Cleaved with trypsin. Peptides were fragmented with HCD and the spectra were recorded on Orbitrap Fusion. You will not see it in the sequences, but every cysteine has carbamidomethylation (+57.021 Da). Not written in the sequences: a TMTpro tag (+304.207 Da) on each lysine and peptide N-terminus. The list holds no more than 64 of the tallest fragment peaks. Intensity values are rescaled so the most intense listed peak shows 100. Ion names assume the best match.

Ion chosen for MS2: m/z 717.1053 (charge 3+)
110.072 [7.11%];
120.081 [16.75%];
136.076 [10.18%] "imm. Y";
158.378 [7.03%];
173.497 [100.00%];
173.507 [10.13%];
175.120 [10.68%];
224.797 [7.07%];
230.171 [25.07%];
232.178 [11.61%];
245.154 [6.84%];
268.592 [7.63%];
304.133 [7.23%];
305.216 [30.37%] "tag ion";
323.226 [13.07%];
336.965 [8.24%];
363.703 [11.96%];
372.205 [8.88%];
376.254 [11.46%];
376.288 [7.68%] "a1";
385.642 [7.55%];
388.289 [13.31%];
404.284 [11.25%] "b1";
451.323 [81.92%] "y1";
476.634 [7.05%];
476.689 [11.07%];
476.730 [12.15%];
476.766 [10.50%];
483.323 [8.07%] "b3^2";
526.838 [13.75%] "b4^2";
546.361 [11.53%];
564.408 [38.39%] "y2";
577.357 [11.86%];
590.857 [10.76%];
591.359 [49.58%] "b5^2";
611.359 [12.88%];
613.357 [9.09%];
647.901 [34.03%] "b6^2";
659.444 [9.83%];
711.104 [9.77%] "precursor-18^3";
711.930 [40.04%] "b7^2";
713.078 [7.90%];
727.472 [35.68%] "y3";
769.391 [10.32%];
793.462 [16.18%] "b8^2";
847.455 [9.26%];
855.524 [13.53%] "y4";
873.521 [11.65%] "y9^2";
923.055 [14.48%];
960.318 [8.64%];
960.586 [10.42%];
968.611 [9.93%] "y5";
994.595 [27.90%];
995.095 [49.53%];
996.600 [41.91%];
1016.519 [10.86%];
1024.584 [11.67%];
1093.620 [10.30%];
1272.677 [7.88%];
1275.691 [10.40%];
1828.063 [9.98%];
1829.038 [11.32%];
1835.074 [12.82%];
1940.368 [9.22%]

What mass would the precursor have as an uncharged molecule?
It is 2148.294 Da, since (m/z − 1.00728) × 3 gives that value.

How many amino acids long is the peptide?
10 residues long.

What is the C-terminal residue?
Lysine, written K.

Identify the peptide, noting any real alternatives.
VKESEIQYLK (0.99)

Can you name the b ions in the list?
b1, b3, b4, b5, b6, b7 and b8.

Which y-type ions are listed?
y1, y2, y3, y4, y5 and y9.